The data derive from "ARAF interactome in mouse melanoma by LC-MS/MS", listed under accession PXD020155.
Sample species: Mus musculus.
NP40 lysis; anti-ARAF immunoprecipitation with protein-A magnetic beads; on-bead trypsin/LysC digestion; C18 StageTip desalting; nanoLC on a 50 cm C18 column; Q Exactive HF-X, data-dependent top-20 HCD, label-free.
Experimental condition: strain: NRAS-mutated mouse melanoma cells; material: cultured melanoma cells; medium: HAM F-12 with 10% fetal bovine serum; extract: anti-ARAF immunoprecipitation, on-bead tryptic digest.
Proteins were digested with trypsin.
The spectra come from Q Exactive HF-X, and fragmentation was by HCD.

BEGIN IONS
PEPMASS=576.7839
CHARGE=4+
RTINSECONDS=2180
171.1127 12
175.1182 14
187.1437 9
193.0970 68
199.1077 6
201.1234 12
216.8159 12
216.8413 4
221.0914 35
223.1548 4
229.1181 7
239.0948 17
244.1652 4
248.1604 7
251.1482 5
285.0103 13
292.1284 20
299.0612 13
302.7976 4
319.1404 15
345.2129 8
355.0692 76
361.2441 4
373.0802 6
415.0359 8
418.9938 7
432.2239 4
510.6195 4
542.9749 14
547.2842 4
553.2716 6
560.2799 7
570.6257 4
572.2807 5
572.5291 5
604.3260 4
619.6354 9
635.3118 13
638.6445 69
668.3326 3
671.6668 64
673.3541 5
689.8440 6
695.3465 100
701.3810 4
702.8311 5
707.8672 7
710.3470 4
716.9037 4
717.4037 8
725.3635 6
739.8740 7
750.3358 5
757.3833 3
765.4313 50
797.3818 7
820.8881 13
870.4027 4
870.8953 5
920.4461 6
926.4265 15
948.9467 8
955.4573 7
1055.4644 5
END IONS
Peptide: GYAVGAQPRPSANREDFSPER, probable, 90%
Elemental formula: C98H150N32O33; Mass error: +0.9 ppm; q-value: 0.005; Protein match: E3 ubiquitin-protein ligase RBBP6 (Rbbp6, P97868); Residues: 845-865; Neutral mass: 2303.106 Da
What each peak is:
ion	m/z
y(1)	175.12
y(5)	635.31
y(6)	750.34
y(12)++	702.83
y(14)+++	553.27
y(16)+++	619.64
y(17)+++	638.64
y(18)+++	671.67
y(19)+++	695.35
b(2)	221.09
b(3)	292.13
y(14)-NH3++	820.89
y(16)-NH3++	920.45
y(17)-NH3++	948.95
a(2)	193.10
precursor-H2O++++	572.28
precursor-NH3++++	572.53
internal-AV	171.11
Likely also present: VEESYAMPTK, charge 2, m/z 577.77; its peaks: b(2) 229.12, y(2) 248.16, y(3) 345.21, y(6) 710.35, y(7) 797.38, y(8) 926.43, y(9) 1055.46